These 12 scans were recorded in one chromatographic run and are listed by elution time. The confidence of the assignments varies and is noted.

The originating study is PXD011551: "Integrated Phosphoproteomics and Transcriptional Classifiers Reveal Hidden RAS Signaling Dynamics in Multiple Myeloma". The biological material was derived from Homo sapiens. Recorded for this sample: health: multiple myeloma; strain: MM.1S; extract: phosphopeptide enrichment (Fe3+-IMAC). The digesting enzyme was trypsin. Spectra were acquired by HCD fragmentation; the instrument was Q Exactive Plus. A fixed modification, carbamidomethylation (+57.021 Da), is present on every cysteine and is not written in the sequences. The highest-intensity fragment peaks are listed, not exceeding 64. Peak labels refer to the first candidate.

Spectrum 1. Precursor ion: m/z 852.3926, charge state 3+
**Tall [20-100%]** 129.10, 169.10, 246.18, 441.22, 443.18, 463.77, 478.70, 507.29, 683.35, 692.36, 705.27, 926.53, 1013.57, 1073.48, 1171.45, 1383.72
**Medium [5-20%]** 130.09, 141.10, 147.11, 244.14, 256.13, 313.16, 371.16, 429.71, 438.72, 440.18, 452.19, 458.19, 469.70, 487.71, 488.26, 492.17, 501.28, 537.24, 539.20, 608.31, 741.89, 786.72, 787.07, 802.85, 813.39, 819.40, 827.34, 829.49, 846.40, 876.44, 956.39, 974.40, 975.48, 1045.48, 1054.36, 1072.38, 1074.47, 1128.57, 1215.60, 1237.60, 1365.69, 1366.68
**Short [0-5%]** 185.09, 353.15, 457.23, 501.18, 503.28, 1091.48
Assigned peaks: 129.10 y1-18, 130.09 y1-17, 141.10 int. PA-28, 147.11 y1, 169.10 int. PA, 185.09 int. SP, 244.14 b2, 246.18 y2, 256.13 int. PAS, 313.16 b3-98, 353.15 b6-98^2+, 371.16 int. PASD, 441.22 b4-98, 452.19 b8-98^2+, 458.19 int. PASDS, 463.77 y8^2+, 487.71 b9-98^2+, 492.17 b8-18^2+, 501.18 b8^2+, 503.28 y4, 507.29 y9^2+, 537.24 b10-98^2+, 539.20 b4, 608.31 y11^2+, 683.35 y13-18^2+, 692.36 y13^2+, 705.27 b6-98, 741.89 y14^2+, 819.40 parent-98^3+, 829.49 y7, 846.40 parent-17^3+, 926.53 y8, 974.40 b9-98, 1013.57 y9, 1054.36 b9-18, 1072.38 b9, 1073.48 b10-98, 1128.57 y10, 1171.45 b10, 1215.60 y11, 1365.69 y13-18, 1366.68 y13-17, 1383.72 y13
Match: RSS[+79.9663]QPS[+79.9663]PTAVPASDSPPTKQEVK at M+1 (favoured) / RS[+79.9663]SQPS[+79.9663]PTAVPASDSPPTKQEVK at M+1 (outside chance)
The site of the modification is ambiguous.
Protein: MAP7 domain-containing protein 1 (MAP7D1, Q3KQU3) | Species: Homo sapiens | Precursor neutral mass: 2554.156 Da (M+1 peak)

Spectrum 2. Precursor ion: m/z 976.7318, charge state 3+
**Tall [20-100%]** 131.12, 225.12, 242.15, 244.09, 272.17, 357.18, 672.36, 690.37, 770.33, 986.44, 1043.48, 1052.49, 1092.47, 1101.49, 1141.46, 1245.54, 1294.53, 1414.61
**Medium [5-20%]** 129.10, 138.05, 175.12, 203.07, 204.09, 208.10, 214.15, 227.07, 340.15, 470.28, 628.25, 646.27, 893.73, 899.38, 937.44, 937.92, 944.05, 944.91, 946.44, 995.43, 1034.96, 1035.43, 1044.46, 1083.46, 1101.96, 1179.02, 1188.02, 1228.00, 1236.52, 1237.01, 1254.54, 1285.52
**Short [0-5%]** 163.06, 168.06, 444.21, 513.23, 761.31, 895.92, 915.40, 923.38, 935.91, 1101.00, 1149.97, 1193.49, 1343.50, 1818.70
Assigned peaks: 175.12 y1, 203.07 int. DS, 214.15 a2, 225.12 b2-17, 242.15 b2, 244.09 int. QD, 272.17 y2, 340.15 b3-17, 357.18 b3, 444.21 b4, 513.23 b5-18, 628.25 b6-18, 646.27 b6, 672.36 y6-98, 770.33 y6, 935.91 y17-98^2+, 986.44 y18-98^2+, 1035.43 y18^2+, 1092.47 y20-98^2+, 1141.46 y20^2+, 1193.49 y22-98^2+, 1237.01 y23-98^2+, 1294.53 y24-98^2+
Match: LQDSSDPDTGSEEEGSSRLS[+79.9663]PPHS[+79.9663]PR at M+1 (uncertain) / LQDSSDPDTGSEEEGSS[+79.9663]RLSPPHS[+79.9663]PR at M+1 (outside chance) / LQDSSDPDT[+79.9663]GSEEEGSSRLSPPHS[+79.9663]PR at M+1 (outside chance) / LQDSSDPDTGSEEEGS[+79.9663]SRLSPPHS[+79.9663]PR at M+1 (outside chance)
The site of the modification is ambiguous.
Precursor neutral mass: 2927.174 Da (M+1 peak)

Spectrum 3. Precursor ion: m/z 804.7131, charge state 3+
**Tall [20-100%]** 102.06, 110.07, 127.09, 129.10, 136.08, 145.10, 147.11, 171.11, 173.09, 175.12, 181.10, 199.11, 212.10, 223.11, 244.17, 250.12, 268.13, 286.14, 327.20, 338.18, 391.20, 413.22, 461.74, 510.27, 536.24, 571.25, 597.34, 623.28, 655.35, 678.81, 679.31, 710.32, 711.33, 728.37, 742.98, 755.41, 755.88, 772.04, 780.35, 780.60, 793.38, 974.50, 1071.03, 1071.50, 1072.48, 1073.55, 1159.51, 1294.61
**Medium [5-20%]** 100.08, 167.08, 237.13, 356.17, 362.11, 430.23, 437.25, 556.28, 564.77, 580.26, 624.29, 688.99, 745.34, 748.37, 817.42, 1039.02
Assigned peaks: 110.07 immonium H, 129.10 y1-18, 145.10 a2, 147.11 y1, 173.09 b2, 212.10 b3-18, 327.20 y3-64, 356.17 b7-17^2+, 362.11 int. PPS[+79.9663], 391.20 y3, 413.22 b8^2+, 461.74 b9^2+, 510.27 b10^2+, 564.77 y10^2+, 728.37 b7, 793.38 y15-98^2+, 1071.03 y20-98^2+, 1294.61 y12-98
Match: ATGNDLRPPPPS[+79.9663]PSSDLTHPM[+15.9949]K at M+1 (uncertain) / ATGNDLRPPPPSPSSDLT[+79.9663]HPM[+15.9949]K at M+1 (outside chance) / ATGNDLRPPPPSPSS[+79.9663]DLTHPM[+15.9949]K at M+1 (outside chance) / ATGNDLRPPPPSPS[+79.9663]SDLTHPM[+15.9949]K at M+1 (outside chance)
The site of the modification is ambiguous.
Protein: Ubiquitin carboxyl-terminal hydrolase 36 (USP36, Q9P275) | Species: Homo sapiens | Precursor neutral mass: 2411.117 Da (M+1 peak)

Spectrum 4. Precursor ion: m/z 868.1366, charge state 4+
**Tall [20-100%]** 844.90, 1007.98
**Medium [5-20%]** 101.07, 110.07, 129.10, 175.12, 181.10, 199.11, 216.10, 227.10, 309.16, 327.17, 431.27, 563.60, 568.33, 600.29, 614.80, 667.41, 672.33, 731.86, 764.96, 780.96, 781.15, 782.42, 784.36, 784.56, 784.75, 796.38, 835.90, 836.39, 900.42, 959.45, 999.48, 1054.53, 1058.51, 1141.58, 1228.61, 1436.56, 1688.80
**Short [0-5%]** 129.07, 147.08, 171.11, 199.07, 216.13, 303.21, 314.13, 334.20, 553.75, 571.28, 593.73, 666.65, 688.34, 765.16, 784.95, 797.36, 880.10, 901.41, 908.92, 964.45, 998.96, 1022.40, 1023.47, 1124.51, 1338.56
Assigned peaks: 101.07 immonium Q, 110.07 immonium H, 171.11 int. TP-28, 175.12 y1, 181.10 int. TP-18, 199.07 b2-17, 199.11 int. TP, 216.10 b2, 227.10 int. PE, 303.21 y2, 309.16 int. PTQ-18, 314.13 int. PES, 327.17 int. PTQ, 334.20 y5^2+, 431.27 y3, 563.60 y15^3+, 568.33 y4, 571.28 y10^2+, 614.80 y11^2+, 667.41 y5, 672.33 y18^3+, 688.34 y12^2+, 731.86 y13^2+, 782.42 y6, 796.38 y14^2+, 835.90 y15-18^2+, 836.39 y15-17^2+, 844.90 y15^2+, 900.42 y16-17^2+, 908.92 y16^2+, 959.45 y17^2+, 998.96 y18-18^2+, 999.48 y18-17^2+, 1007.98 y18^2+, 1023.47 b10-98, 1054.53 y9, 1058.51 y19^2+, 1124.51 b11-98, 1141.58 y10, 1228.61 y11, 1436.56 b13-18, 1688.80 y15
Match: TNSDSALHQS[+79.9663]TMTPTQPESFSSGSQDVHQKR at M+1 (outside chance) / TNSDS[+79.9663]ALHQSTMTPTQPESFSSGSQDVHQKR at M+1 (outside chance) / TNS[+79.9663]DSALHQSTMTPTQPESFSSGSQDVHQKR at M+1 (outside chance) / TNSDSALHQST[+79.9663]MTPTQPESFSSGSQDVHQKR at M+1 (outside chance)
The site of the modification is ambiguous.
Protein: CREB-regulated transcription coactivator 1 (CRTC1, Q6UUV9) | Species: Homo sapiens | Precursor neutral mass: 3468.517 Da (M+1 peak)

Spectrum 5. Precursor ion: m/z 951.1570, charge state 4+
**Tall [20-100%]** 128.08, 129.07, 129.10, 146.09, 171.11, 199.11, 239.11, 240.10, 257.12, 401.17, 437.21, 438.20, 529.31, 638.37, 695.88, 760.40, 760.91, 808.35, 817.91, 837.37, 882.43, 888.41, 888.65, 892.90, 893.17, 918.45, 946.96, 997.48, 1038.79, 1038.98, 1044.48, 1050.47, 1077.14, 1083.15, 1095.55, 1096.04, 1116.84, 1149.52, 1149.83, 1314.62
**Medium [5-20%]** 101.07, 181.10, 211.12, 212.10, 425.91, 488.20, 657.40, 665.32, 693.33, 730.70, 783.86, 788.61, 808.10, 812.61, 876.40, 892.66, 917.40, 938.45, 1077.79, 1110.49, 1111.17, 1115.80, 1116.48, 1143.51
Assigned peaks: -
Match: no reliable match
Precursor neutral mass: 3800.599 Da

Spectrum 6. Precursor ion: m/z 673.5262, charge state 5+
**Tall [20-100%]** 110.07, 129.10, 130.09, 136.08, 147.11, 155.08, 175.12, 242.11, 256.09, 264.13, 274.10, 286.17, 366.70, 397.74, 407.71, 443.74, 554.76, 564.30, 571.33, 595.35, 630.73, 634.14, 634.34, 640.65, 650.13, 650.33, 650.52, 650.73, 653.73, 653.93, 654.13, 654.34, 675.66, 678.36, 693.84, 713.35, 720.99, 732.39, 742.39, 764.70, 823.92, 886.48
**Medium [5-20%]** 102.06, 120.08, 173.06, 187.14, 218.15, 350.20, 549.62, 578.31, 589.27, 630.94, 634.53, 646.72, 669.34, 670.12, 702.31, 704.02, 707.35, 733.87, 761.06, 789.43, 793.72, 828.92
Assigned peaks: 102.06 immonium E, 110.07 immonium H, 129.10 y1-18, 130.09 y1-17, 136.08 immonium Y, 147.11 y1, 175.12 b3-18^2+, 218.15 y2, 242.11 int. PGS, 366.70 y6^2+, 397.74 b7-98^2+, 443.74 y8^2+, 554.76 b9^2+, 564.30 y11^2+, 578.31 y5-17, 589.27 b10-98^2+, 595.35 y5, 653.73 parent-98^5+, 653.93 parent-98^5+ M+1, 654.13 parent-98^5+ M+2, 669.34 int. PGHTIY, 732.39 y6, 789.43 y7, 886.48 y8
Match: LRPTRTS[+79.9663]SES[+79.9663]IYSRPGSSIPGSPGHTIYAK at M+1 (outside chance) / LRPTRT[+79.9663]SSES[+79.9663]IYSRPGSSIPGSPGHTIYAK at M+1 (outside chance) / LRPT[+79.9663]RTSSES[+79.9663]IYSRPGSSIPGSPGHTIYAK at M+1 (outside chance) / LRPTRTS[+79.9663]S[+79.9663]ESIYSRPGSSIPGSPGHTIYAK at M+1 (outside chance)
The site of the modification is ambiguous.
Precursor neutral mass: 3362.595 Da (M+1 peak)

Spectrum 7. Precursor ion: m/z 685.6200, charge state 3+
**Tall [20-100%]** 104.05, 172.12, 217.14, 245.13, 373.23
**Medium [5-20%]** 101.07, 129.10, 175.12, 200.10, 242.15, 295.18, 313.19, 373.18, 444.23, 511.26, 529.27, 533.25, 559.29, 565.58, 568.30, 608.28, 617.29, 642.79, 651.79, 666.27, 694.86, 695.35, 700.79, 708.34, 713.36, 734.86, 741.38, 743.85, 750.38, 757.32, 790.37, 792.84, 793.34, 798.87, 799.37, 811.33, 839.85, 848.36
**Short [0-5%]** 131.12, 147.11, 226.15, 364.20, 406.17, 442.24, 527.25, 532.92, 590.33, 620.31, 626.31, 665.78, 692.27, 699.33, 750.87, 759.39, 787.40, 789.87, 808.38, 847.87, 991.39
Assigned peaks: 101.07 immonium Q, 104.05 immonium M, 175.12 y1, 200.10 int. QA, 217.14 a2, 226.15 int. PK, 242.15 int. LQ, 245.13 b2, 313.19 int. LQA, 406.17 y7^2+, 442.24 y4-98, 444.23 b4, 529.27 y5-98, 617.29 y11-98^2+, 666.27 y11^2+, 700.79 y12-98^2+, 713.36 y7-98, 757.32 y13-98^2+, 811.33 y7
Match: MLQAIS[+79.9663]PKQS[+79.9663]PSSS[+79.9663]PTR (probable)
Modified residues: phosphorylation on S6, phosphorylation on S10 and phosphorylation on S14 | Formula: C76H134N23O35P3S | Protein: Choline-phosphate cytidylyltransferase A (PCYT1A, P49585) | Species: Homo sapiens | Precursor neutral mass: 2053.838 Da | Order not fixed by the main ion series: M1-L2, Q3-A4, I5-S6, P7-S10, P11-T16

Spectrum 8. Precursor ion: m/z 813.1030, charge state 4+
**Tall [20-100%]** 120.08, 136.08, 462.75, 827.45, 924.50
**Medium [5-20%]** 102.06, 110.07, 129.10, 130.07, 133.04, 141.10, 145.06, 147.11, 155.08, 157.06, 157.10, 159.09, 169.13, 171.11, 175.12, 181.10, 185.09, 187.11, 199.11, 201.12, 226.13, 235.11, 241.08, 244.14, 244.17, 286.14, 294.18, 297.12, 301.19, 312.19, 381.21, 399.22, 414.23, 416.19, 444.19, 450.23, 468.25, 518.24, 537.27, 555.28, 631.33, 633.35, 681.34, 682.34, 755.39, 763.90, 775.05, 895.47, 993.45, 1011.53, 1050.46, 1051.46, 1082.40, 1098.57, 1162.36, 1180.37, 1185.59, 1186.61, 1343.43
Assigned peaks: 120.08 immonium F, 129.10 y1-18, 133.04 immonium C(cam), 136.08 immonium Y, 145.06 int. GS, 147.11 y1, 157.10 int. SP-28, 171.11 int. PT-28, 181.10 int. PT-18, 185.09 int. SP, 199.11 int. PT, 201.12 int. LS, 226.13 b2-18, 235.11 int. FS, 244.14 b2, 244.17 y2, 286.14 int. SPT, 294.18 int. PPV, 312.19 int. PTL, 381.21 int. SPPV, 399.22 int. SPTL, 414.23 y7^2+, 462.75 y8^2+, 518.24 y4, 631.33 y5, 681.34 int. PPVLCN, 682.34 int. PPVLCN M+1, 827.45 y7, 924.50 y8, 1011.53 y9, 1082.40 b11-98, 1098.57 y10, 1162.36 b11-18, 1180.37 b11, 1185.59 y11, 1343.43 b12
Match: RSSM[+15.9949]S[+79.9663]SCGSSGYFSSSPTLSSSPPVLCNPK at M+2 (outside chance) / RSS[+79.9663]M[+15.9949]SSCGSSGYFSSSPTLSSSPPVLCNPK at M+2 (outside chance) / RSSM[+15.9949]SSCGS[+79.9663]SGYFSSSPTLSSSPPVLCNPK at M+2 (outside chance) / RSSM[+15.9949]SS[+79.9663]CGSSGYFSSSPTLSSSPPVLCNPK at M+2 (outside chance)
The site of the modification is ambiguous.
Precursor neutral mass: 3248.383 Da (M+2 peak)

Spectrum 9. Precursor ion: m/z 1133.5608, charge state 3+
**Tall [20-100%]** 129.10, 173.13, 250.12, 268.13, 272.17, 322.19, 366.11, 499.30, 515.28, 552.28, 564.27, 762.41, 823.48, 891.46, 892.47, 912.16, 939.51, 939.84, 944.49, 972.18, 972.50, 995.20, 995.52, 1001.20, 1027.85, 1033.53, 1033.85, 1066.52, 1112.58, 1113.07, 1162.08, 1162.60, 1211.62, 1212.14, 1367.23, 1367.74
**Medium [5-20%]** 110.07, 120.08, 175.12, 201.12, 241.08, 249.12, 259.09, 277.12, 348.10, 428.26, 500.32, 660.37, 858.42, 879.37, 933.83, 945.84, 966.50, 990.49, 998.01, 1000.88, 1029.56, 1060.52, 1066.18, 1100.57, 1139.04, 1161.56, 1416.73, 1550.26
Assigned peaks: 110.07 immonium H, 120.08 immonium F, 173.13 a2, 175.12 y1, 201.12 b2, 272.17 y2, 322.19 int. AIH, 348.10 int. PST[+79.9663]-18, 366.11 int. PST[+79.9663], 428.26 y4, 499.30 y5, 515.28 y10-98^2+, 564.27 y10^2+, 823.48 y8, 858.42 y16^2+, 995.52 y19-98^2+, 1029.56 y10-98, 1066.18 y29^3+, 1066.52 y29^3+ M+1, 1112.58 y21-98^2+, 1113.07 y21-98^2+ M+1, 1161.56 y21^2+, 1367.23 y26-98^2+, 1367.74 y26-98^2+ M+1, 1550.26 y28^2+
Match: TVPST[+79.9663]PTLVVPHRTDGFAEAIHS[+79.9663]PQVAGVPR at M+2 (uncertain) / TVPS[+79.9663]TPTLVVPHRTDGFAEAIHS[+79.9663]PQVAGVPR at M+2 (outside chance) / T[+79.9663]VPSTPTLVVPHRTDGFAEAIHS[+79.9663]PQVAGVPR at M+2 (outside chance)
The site of the modification is ambiguous.
Protein: Nucleoprotein TPR (TPR, P12270) | Species: Homo sapiens | Precursor neutral mass: 3397.661 Da (M+2 peak)

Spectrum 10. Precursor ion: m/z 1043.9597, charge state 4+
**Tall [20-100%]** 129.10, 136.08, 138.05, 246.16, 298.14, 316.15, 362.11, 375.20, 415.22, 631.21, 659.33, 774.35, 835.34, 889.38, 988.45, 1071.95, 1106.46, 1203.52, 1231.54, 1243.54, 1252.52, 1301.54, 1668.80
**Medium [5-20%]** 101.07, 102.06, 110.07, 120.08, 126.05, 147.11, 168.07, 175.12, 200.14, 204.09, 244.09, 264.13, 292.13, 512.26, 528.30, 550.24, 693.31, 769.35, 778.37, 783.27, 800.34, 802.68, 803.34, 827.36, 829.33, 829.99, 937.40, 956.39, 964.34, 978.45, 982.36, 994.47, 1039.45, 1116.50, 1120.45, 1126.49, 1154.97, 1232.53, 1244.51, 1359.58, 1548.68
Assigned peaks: 101.07 immonium Q, 102.06 immonium E, 110.07 immonium H, 120.08 immonium F, 136.08 immonium Y, 175.12 y1, 200.14 b2, 244.09 int. EN, 246.16 y2, 264.13 int. YQ-28, 292.13 int. YQ, 362.11 int. PPS[+79.9663], 375.20 y3, 512.26 y4, 550.24 y9-17^2+, 631.21 int. PPS[+79.9663]PGD, 659.33 y5, 693.31 b14^2+, 769.35 b16-18^2+, 774.35 y6, 778.37 b16^2+, 835.34 y21^3+, 889.38 y7, 937.40 y15^2+, 988.45 y8, 1039.45 parent-17^4+, 1071.95 y18^2+, 1106.46 y29^3+, 1116.50 y9, 1154.97 y20-98^2+, 1203.52 y21-98^2+, 1231.54 y10, 1252.52 y21^2+, 1359.58 y11, 1668.80 b17
Match: AKAGPTLTDENGDDLGLPPS[+79.9663]PGDTSYYQDQVDDFHEAR at M+1 (secure)
Modified residues: phosphorylation on S20 | Formula: C175H260N47O70P | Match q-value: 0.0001 | Protein: Something about silencing protein 10 (UTP3, Q9NQZ2) | Species: Homo sapiens | Precursor neutral mass: 4171.810 Da (M+1 peak) | Order not fixed by the main ion series: A1-K2, A3-D9, E10-D14, L15-G16, P18-S20, P21-D23, T24-Y27

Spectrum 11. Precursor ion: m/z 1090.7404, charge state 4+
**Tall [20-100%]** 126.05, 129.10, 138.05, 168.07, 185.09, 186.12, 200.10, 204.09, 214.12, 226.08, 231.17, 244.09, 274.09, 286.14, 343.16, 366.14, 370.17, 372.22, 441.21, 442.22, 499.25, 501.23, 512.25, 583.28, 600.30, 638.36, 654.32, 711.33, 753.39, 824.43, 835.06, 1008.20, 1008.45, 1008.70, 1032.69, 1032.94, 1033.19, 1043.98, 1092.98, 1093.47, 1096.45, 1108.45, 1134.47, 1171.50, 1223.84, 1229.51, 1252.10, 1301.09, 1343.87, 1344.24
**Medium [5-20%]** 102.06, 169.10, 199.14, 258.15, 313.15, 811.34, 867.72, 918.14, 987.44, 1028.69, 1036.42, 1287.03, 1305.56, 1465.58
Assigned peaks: 102.06 immonium E, 231.17 y2, 258.15 a3, 286.14 b3, 811.34 b7, 987.44 b17-98^2+, 1036.42 b17^2+, 1043.98 b18-98^2+, 1096.45 b28^3+, 1108.45 b10-98, 1229.51 b21^2+, 1287.03 b22^2+, 1305.56 b34^3+, 1465.58 b25^2+
Match: IGDVCHENS[+79.9663]NPLENQHFIGSEDNDQKDNIQTGVENVVL at M+2 (favoured) / IGDVCHENS[+79.9663]NPLENQHFIGSEDNDQKDN[+0.9840]IQTGVENVVL at M+1 (outside chance) / IGDVCHENS[+79.9663]NPLENQHFIGSEDNDQKDNIQTGVEN[+0.9840]VVL at M+1 (outside chance) / IGDVCHENS[+79.9663]NPLENQHFIGSEDN[+0.9840]DQKDNIQTGVENVVL at M+1 (outside chance)
The 1 Da shift has two readings: isotope or deamidation.
Protein: Zinc finger and BTB domain-containing protein 38 (ZBTB38, Q8NAP3) | Species: Homo sapiens | Precursor neutral mass: 4358.932 Da (M+2 peak)

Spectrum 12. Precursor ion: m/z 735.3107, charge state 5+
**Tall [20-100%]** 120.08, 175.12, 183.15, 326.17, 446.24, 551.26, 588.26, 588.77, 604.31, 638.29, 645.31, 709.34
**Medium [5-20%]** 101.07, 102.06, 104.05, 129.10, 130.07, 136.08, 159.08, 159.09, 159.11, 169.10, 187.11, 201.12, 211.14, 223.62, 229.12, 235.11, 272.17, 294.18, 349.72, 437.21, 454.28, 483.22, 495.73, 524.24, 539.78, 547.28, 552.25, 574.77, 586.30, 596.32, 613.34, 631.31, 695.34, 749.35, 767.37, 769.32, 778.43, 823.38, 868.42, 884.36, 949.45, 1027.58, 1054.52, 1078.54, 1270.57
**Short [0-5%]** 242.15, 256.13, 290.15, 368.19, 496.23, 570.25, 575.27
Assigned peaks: 102.06 immonium E, 104.05 immonium M, 120.08 immonium F, 159.09 immonium W, 175.12 y1, 290.15 y2, 437.21 y3, 551.26 y4, 596.32 b5-17, 613.34 b5, 638.29 y5, 769.32 y6, 884.36 y7
Match: AKLNWLS[+79.9663]VDFNNWKDWEDDSDEDMSNFDR at M+1 (favoured) / AKLNWLSVDFNNWKDWEDDS[+79.9663]DEDMSNFDR at M+1 (outside chance)
The site of the modification is ambiguous.
Protein: Prostaglandin E synthase 3 (PTGES3, Q15185) | Species: Homo sapiens | Precursor neutral mass: 3671.517 Da (M+1 peak)